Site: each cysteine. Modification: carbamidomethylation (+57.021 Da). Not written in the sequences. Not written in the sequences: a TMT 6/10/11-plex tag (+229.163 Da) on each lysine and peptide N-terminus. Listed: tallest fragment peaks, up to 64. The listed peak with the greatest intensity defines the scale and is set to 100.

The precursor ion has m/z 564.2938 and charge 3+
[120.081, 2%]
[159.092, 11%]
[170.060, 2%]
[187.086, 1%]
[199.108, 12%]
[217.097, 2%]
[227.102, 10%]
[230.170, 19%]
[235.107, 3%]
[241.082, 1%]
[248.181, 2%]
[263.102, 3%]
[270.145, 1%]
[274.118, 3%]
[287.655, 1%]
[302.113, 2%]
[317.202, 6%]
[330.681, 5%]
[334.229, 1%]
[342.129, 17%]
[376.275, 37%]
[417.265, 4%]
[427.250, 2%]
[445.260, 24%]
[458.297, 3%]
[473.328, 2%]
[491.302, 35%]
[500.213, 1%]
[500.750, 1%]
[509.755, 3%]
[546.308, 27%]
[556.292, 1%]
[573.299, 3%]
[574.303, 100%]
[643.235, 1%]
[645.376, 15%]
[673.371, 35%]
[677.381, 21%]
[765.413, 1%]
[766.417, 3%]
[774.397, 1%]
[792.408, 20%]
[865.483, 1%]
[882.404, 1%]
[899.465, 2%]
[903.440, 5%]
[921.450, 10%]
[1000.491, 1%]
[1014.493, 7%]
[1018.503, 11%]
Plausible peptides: {"SQEVPEDWDK": "99%"}
Modifications: only the fixed ones
Chemical formula: C69[13C]8H117N15[15N]2O25
Monoisotopic mass: 1689.8616 Da
Precursor mass error: -1.2 ppm
Explained intensity: 93%
Bond coverage: 9 of 9
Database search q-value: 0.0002
Observed mass: 1689.860 Da
Peaks accounted for: Imm-W = 159.092, int. PE-CO = 199.108, int. PE = 227.102, tag ion = 230.170, int. DW-CO = 274.118, int. DW = 302.113, b1 = 317.202, y3-NH3^2 = 330.681, int. PED = 342.129, y1 = 376.275, a2 = 417.265, b2-H2O = 427.250, b2 = 445.260, y2 = 491.302, y6-H2O^2 = 500.750, y6^2 = 509.755, a3 = 546.308, b3-H2O = 556.292, b3 = 574.303, int. PEDWD = 643.235, a4 = 645.376, b4 = 673.371, y3 = 677.381, y4-H2O = 774.397, y4 = 792.408, b6 = 899.465, y5-H2O = 903.440, y5 = 921.450, y6-H2O = 1000.491, b7 = 1014.493, y6 = 1018.503

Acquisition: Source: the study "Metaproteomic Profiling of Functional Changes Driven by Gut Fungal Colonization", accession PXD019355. The sample was sourced from Mus musculus. Sample details: material: jejunal tissue. Cleavage enzyme: trypsin. Instrument: Orbitrap Fusion Lumos; fragmentation: HCD.